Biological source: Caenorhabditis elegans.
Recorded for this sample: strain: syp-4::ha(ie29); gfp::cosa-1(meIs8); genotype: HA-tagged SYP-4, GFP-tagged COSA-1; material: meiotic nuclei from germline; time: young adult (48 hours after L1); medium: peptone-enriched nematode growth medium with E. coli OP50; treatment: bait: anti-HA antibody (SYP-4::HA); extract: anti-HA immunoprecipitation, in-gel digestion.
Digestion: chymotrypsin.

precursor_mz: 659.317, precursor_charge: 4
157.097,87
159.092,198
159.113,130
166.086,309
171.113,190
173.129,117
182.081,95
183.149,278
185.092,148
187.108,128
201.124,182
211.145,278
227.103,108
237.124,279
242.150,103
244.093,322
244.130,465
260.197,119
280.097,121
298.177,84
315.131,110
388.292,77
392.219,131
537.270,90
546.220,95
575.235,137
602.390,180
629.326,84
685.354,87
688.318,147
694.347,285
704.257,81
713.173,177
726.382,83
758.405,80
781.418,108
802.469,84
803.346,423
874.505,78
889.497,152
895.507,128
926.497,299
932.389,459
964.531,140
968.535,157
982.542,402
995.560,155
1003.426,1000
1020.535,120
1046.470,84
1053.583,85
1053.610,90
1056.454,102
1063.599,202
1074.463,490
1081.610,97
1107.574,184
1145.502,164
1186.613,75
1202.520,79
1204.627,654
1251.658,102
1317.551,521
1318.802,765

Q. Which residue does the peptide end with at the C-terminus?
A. Leucine or isoleucine (L/I).

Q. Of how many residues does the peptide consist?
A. 25 residues.

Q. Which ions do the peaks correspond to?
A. y2 (260.197), y3 (388.292), y7 (802.469), y8 (889.497), y9 (1020.535), y10 (1107.574), y11 (1204.627), b5 (575.235), b6 (688.318), b7 (803.346), b8 (932.389), b9 (1003.426), b10 (1074.463), b11 (1145.502), b12 (1202.520), b13 (1317.551), y11-H2O (1186.613), b10-H2O (1056.454), a10 (1046.470), int AGD (244.093), int IPS (298.177), int AAGD (315.131)

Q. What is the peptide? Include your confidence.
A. GDQHHLDEAAAGDIPSMSADDLKKL
Match probability: 99%
Other contenders: n/a

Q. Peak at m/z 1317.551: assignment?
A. At m/z 1317.551 the ion is b13, which denotes the first 13 residues (GDQHHLDEAAAGD), charge 1+.

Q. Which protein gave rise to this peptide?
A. Large ribosomal subunit protein uL1 (rpl-10a, Q9N4I4), residues 68 to 92 (shared; other genes: 2).